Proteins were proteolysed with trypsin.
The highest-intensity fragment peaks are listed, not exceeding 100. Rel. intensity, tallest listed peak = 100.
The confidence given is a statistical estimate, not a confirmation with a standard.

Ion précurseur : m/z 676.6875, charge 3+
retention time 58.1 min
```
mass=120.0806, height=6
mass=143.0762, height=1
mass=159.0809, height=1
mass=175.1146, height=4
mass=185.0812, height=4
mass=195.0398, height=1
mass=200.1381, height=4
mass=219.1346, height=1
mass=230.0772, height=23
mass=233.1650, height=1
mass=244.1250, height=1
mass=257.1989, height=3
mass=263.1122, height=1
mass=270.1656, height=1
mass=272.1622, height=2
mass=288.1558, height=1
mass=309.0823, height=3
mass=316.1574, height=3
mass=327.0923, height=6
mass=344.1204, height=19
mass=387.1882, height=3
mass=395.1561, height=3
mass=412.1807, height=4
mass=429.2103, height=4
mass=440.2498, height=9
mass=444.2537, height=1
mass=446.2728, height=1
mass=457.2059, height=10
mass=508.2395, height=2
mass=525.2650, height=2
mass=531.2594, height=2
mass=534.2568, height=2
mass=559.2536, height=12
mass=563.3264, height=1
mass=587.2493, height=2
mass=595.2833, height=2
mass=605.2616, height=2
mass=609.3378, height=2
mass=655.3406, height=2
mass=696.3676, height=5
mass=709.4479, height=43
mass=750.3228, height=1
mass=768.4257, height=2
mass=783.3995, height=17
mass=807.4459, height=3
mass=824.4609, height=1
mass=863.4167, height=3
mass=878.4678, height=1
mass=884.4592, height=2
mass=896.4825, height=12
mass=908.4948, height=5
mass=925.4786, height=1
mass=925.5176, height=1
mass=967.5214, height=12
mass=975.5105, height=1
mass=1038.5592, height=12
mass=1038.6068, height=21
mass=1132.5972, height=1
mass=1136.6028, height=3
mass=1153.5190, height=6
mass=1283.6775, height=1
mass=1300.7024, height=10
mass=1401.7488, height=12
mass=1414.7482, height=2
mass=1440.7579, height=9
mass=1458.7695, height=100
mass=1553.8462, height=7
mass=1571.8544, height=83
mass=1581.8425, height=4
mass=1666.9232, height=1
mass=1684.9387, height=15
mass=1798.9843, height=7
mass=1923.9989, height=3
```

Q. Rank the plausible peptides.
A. DNNLLGTFDLTDIRPAPR
Conf.: 99%

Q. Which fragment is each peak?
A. 120.0806 is Imm-F | 230.0772 is b2 | 272.1622 is int. LGT | 327.0923 is b3-NH3 | 344.1204 is b3 | 429.2103 is a4 | 457.2059 is b4 | 709.4479 is y6 | 807.4459 is y7-NH3 | 908.4948 is y8-NH3 | 925.5176 is y8 | 1038.6068 is y9 | 1136.6028 is y10-NH3 | 1283.6775 is y11-NH3 | 1300.7024 is y11 | 1401.7488 is y12 | 1440.7579 is y13-H2O | 1458.7695 is y13 | 1553.8462 is y14-H2O | 1571.8544 is y14 | 1666.9232 is y15-H2O | 1684.9387 is y15 | 1798.9843 is y16

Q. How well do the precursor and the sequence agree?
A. The theoretical m/z is 676.6885, which gives an error of -1.4 ppm.

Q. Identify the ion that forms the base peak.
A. m/z 1458.7695 corresponds to y13, i.e. the last 13 residues (GTFDLTDIRPAPR), charge 1+.

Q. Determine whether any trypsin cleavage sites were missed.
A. Zero missed sites.